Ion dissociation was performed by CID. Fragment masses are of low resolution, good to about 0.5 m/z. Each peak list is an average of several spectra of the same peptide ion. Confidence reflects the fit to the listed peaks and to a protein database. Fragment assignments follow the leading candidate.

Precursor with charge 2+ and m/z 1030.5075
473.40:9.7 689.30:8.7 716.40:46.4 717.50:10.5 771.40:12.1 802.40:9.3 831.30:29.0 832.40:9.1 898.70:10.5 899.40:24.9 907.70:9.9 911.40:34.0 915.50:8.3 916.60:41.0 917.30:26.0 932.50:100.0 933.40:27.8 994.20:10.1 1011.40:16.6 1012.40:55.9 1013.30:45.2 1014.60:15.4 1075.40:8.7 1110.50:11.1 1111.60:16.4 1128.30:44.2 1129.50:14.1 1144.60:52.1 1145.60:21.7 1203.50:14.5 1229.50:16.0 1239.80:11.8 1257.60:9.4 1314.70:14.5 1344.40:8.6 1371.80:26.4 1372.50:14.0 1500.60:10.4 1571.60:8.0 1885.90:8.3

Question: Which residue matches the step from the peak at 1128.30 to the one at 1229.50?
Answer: Here the gap is 101.20, a match for threonine (T) with its residue mass of 101.05.

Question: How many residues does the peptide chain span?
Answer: 19 residues in total.

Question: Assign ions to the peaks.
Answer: 473.40 -> y4 | 716.40 -> y6 +NE | 831.30 -> y7 +D | 932.50 -> y8 +T | 1144.60 -> y10 +IV | 1257.60 -> y11 +L | 1314.70 -> y12 +G | 1371.80 -> y13 +G | 1500.60 -> y14 +E | 1571.60 -> y15 +A | 917.30 -> y17 2+ +TC(cam) | 689.30 -> b6 | 916.60 -> b9 +GGL | 1128.30 -> b11 +IV | 1229.50 -> b12 +T | 1885.90 -> b18 | 915.50 -> y8-NH3 | 1014.60 -> y9-NH3 | 1239.80 -> y11-H2O | 899.40 -> b9-NH3 | 1011.40 -> b10-H2O | 1012.40 -> b10-NH3 | 1110.50 -> b11-H2O | 1111.60 -> b11-NH3 | 717.50 -> y6 isotope | 832.40 -> y7 isotope | 933.40 -> y8 isotope | 1013.30 -> b10-NH3 isotope | 1129.50 -> b11 isotope | 1145.60 -> y10 isotope

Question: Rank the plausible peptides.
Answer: NITC(cam)AEGGLIVTDNENLAR (firm)

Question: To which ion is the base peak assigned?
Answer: m/z 932.50 is labelled y8, which refers to the last 8 residues (TDNENLAR), charge 1+.